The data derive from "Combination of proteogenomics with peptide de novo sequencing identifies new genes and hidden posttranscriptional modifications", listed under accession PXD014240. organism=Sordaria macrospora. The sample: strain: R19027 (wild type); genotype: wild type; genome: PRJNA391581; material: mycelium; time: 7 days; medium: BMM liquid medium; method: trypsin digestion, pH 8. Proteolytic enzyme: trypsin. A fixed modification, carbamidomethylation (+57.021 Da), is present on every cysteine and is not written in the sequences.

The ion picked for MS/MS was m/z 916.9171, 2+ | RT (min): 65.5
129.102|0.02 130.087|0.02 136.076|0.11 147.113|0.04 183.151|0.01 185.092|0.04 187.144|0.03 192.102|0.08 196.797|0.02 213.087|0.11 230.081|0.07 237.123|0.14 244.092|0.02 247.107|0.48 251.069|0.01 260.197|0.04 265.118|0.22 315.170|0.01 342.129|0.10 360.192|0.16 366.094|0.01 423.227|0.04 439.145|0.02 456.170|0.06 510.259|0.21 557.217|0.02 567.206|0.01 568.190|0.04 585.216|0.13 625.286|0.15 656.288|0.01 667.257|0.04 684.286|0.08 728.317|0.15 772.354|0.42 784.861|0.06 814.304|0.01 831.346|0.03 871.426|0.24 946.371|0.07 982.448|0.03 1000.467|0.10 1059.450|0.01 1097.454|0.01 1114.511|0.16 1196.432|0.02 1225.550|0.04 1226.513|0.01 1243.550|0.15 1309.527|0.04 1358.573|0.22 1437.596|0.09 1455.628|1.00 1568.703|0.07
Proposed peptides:
1. YTLPDENEVFDSM[Dioxidation]LK, 0.90
Calculated mass: 1831.8186 Da; Mass error: +0.6 ppm; Matched intensity: 88%; Order not shown by the fragments: Y1-T2
Ion assignments:
m/z 1455.628: y12
m/z 247.107: b2-H2O
m/z 772.354: y6
m/z 871.426: y7
m/z 1358.573: y11
m/z 265.118: b2
m/z 510.259: y4
m/z 360.192: b3-H2O
m/z 1114.511: y9
m/z 728.317: y12++
m/z 1243.550: y10
m/z 625.286: y5
m/z 237.123: a2
m/z 585.216: internal PDENE
m/z 213.087: internal PD
m/z 136.076: imm(Y)
m/z 1000.467: y8
m/z 342.129: internal PDE
m/z 684.286: internal PDENEV
m/z 1568.703: y13
m/z 456.170: internal PDEN
m/z 784.861: y13++
m/z 260.197: y2
m/z 147.113: y1
m/z 1225.550: y10-H2O
m/z 185.092: internal PD-CO
m/z 423.227: y3
m/z 982.448: y8-H2O
m/z 130.087: y1-NH3
m/z 129.102: y1-H2O
m/z 244.092: internal EN
m/z 366.094: internal DSM[Dioxidation]
m/z 251.069: internal SM[Dioxidation]